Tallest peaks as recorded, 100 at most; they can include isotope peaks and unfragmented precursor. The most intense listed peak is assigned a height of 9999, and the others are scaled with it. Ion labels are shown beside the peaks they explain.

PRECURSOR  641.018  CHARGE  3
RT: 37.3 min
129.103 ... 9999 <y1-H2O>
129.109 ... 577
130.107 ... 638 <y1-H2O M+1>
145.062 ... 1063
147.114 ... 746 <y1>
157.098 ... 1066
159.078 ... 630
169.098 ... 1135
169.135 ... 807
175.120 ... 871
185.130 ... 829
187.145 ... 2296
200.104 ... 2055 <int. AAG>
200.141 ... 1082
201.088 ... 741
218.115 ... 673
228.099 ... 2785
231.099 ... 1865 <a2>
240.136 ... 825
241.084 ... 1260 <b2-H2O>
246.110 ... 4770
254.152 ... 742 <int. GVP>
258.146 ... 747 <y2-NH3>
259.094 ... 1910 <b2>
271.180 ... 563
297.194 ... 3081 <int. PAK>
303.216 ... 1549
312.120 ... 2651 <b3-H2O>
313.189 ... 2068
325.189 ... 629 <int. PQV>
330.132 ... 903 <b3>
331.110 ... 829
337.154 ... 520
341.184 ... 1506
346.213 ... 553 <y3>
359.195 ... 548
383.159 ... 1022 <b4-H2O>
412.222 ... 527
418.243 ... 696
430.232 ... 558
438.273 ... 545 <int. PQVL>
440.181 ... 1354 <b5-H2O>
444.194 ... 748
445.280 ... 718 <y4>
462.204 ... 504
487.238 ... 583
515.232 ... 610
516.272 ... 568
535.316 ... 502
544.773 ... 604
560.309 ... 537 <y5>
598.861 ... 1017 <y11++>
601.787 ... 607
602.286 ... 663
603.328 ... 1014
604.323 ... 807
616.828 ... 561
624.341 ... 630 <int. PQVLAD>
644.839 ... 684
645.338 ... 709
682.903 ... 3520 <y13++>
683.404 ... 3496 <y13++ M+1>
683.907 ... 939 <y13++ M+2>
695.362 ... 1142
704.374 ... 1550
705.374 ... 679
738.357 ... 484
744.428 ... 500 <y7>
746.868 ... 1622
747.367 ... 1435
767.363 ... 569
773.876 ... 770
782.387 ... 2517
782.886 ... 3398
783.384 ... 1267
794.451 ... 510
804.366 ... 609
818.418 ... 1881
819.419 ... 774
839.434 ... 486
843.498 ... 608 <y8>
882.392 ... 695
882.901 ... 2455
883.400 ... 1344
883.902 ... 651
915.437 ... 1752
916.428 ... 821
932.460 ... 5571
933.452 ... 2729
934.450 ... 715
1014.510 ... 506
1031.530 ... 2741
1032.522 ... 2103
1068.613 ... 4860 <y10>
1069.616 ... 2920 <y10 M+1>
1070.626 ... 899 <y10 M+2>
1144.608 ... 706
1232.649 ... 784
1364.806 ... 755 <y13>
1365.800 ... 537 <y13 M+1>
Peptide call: EEAAGVPAKPQVLADVAQK (99%)
Theoretical neutral mass: 1920.0316 Da
Cleavages seen: 11 of 18
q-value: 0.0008
Measured neutral mass: 1920.032 Da

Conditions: Organism(s): Trichoplusia ni. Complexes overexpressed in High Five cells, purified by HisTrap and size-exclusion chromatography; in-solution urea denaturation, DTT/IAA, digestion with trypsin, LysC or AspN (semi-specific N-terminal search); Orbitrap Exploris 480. Sample details: strain: High Five cells; material: purified recombinant human UBR4/KCMF1/CALM1 complex with copurified insect proteins; extract: HisTrap affinity and size-exclusion purification. Proteins were subjected to digestion with trypsin. The mass spectrometer used was Orbitrap Exploris 480, with HCD as the fragmentation method.